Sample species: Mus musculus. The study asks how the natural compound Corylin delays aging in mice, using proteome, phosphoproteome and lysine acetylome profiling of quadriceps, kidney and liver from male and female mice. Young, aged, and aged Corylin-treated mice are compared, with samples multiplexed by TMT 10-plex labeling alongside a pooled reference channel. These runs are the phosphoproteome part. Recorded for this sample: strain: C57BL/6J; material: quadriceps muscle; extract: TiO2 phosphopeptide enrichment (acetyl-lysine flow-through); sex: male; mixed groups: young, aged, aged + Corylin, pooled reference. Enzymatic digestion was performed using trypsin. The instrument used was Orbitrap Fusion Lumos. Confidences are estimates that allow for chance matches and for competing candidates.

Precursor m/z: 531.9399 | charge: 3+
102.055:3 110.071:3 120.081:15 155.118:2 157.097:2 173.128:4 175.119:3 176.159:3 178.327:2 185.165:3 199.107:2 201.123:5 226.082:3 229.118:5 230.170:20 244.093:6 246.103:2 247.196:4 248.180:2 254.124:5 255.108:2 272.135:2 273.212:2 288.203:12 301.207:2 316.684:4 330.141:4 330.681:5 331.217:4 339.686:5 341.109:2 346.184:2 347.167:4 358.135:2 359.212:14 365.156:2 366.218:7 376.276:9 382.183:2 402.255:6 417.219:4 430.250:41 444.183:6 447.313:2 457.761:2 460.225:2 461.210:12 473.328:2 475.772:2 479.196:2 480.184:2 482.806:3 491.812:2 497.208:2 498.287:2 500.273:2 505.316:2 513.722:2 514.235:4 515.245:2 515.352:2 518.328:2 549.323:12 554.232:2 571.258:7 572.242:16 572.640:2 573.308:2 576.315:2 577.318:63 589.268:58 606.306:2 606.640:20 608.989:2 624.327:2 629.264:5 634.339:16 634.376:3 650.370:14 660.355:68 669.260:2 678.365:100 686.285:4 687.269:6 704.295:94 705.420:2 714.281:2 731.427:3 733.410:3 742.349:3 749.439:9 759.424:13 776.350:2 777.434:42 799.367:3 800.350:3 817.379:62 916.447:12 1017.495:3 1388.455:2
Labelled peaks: 347.167 y3 +RDG, 461.210 y4 +N, 589.268 y5 +Q, 704.295 y6 +D, 817.379 y7 +I, 916.447 y8 +V, 1017.495 y9 +T, 359.212 b1 +[+229.1629]-E, 430.250 b2 +A, 577.318 b3 +F, 678.365 b4 +T, 777.434 b5 +V, 330.141 y3-NH3, 444.183 y4-NH3, 571.258 y5-H2O, 572.242 y5-NH3, 686.285 y6-H2O, 687.269 y6-NH3, 799.367 y7-H2O, 800.350 y7-NH3, 660.355 b4-H2O, 759.424 b5-H2O, 331.217 a1, 402.255 a2, 549.323 a3, 650.370 a4, 749.439 a5, 173.128 internal TV-CO, 201.123 internal TV, 229.118 internal ID, 244.093 internal DQ, 272.135 internal RD, 358.135 internal DQN, 514.235 internal DQNR, 102.055 imm. E, 120.081 imm. F, 230.170 cleaved tag
Sequence: [+229.1629]-EAFTVIDQNRDG
Estimated confidence: confident, 99%
Alternatives: none close
Theoretical neutral mass: 1592.7997 Da | Matched intensity: 78% | Backbone bonds with an ion: 9 of 11 | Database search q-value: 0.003 | Neutral mass: 1592.798 Da | Cleavage: one end was not made by the enzyme | Stretches of unproven order: R10-G12